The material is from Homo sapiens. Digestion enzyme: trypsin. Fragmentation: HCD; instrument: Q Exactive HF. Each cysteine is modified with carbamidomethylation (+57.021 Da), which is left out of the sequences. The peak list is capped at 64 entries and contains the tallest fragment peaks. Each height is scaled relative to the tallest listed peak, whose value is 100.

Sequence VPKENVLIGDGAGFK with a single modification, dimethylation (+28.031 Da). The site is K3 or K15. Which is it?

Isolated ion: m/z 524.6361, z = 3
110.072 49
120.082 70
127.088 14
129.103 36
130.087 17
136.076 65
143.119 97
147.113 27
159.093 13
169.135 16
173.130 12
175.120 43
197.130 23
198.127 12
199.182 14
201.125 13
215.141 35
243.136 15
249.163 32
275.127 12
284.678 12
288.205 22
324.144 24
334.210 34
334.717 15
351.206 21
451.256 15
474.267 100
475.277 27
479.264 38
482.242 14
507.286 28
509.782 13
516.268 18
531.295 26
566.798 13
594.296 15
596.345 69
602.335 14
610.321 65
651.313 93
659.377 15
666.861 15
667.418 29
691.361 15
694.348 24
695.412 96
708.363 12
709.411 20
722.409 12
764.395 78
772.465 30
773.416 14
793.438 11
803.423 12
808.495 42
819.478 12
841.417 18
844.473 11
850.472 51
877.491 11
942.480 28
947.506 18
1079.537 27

A fit to y7 at 651.313, b6 at 695.412 and y8 at 764.395 is obtained with K3 and not with K15. Modified at K3: VPK(+28.03)ENVLIGDGAGFK.

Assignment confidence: fairly confident, 85%
Assigned peaks:
120.082: imm(F)
129.103: y1-18
130.087: y1-17
147.113: y1
169.135: a2
197.130: b2
351.206: y3
479.264: y5
594.296: y6
596.345: b5
602.335: b12-18^2+
610.321: y12^2+
651.313: y7
667.418: a6
695.412: b6
764.395: y8
808.495: b7
877.491: y9